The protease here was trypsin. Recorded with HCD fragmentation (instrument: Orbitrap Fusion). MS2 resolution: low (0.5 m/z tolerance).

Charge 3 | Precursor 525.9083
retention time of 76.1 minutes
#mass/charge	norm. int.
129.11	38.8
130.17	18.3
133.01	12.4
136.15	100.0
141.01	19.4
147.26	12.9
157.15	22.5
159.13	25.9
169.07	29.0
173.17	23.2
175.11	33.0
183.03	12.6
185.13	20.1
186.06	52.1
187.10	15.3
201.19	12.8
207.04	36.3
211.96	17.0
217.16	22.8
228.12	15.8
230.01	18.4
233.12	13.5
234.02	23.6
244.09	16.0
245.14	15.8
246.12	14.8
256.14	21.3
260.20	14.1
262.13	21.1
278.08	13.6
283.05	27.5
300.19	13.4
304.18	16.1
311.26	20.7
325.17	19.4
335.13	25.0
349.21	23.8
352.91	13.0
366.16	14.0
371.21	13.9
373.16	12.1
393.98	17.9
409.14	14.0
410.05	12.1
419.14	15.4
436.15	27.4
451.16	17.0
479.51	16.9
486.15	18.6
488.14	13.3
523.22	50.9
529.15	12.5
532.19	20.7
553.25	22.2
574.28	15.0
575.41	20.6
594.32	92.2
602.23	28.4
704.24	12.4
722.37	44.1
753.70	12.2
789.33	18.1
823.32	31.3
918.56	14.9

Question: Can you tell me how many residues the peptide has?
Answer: The peptide has 14 residues.

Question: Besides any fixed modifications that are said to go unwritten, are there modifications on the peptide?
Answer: Yes, as follows: carbamidomethylation on C13.

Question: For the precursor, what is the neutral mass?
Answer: Multiplying (m/z − 1.00728) by 3 gives a neutral mass of 1574.703 Da.

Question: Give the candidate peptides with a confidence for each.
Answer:
1. ANYFGSLTQASTC(+57.02)R: confident

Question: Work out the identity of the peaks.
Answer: imm(Y) (136.15); y(1)-H2O (157.15); b(2)-NH3 (169.07); y(1) (175.11); b(2) (186.06); y(4) 2+ (262.13); y(2) (335.13); b(3) (349.21); y(3) (436.15); y(4) (523.22); b(5) (553.25); y(5) (594.32); y(6) (722.37); y(7) (823.32)

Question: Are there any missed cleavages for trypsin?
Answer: There are none.